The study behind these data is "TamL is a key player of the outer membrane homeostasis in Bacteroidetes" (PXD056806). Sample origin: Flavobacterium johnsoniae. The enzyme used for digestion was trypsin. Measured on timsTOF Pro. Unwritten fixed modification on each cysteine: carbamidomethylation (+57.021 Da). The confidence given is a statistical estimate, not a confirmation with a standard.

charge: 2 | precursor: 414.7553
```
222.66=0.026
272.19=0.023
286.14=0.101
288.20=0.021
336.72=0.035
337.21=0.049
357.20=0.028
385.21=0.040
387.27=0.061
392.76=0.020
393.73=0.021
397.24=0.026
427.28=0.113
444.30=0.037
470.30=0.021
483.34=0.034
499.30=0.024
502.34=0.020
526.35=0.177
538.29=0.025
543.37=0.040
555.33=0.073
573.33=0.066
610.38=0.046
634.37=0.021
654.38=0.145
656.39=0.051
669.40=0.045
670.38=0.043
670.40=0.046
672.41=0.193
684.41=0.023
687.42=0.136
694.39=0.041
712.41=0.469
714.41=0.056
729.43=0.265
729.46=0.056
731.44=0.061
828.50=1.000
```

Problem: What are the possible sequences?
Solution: VGEVLRR
Confidence: 0.98

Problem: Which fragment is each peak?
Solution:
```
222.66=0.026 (n/a)
272.19=0.023 (y4(2+))
286.14=0.101 (b3)
288.20=0.021 (n/a)
336.72=0.035 (y5(2+))
337.21=0.049 (n/a)
357.20=0.028 (n/a)
385.21=0.040 (b4)
387.27=0.061 (n/a)
392.76=0.020 (n/a)
393.73=0.021 (n/a)
397.24=0.026 (n/a)
427.28=0.113 (y3-17)
444.30=0.037 (y3)
470.30=0.021 (n/a)
483.34=0.034 (n/a)
499.30=0.024 (n/a)
502.34=0.020 (n/a)
526.35=0.177 (y4-17)
538.29=0.025 (n/a)
543.37=0.040 (y4)
555.33=0.073 (n/a)
573.33=0.066 (n/a)
610.38=0.046 (n/a)
634.37=0.021 (n/a)
654.38=0.145 (b6)
656.39=0.051 (n/a)
669.40=0.045 (n/a)
670.38=0.043 (n/a)
670.40=0.046 (n/a)
672.41=0.193 (y5)
684.41=0.023 (n/a)
687.42=0.136 (n/a)
694.39=0.041 (n/a)
712.41=0.469 (y6-17)
714.41=0.056 (n/a)
729.43=0.265 (y6)
729.46=0.056 (n/a)
731.44=0.061 (n/a)
828.50=1.000 (p)
```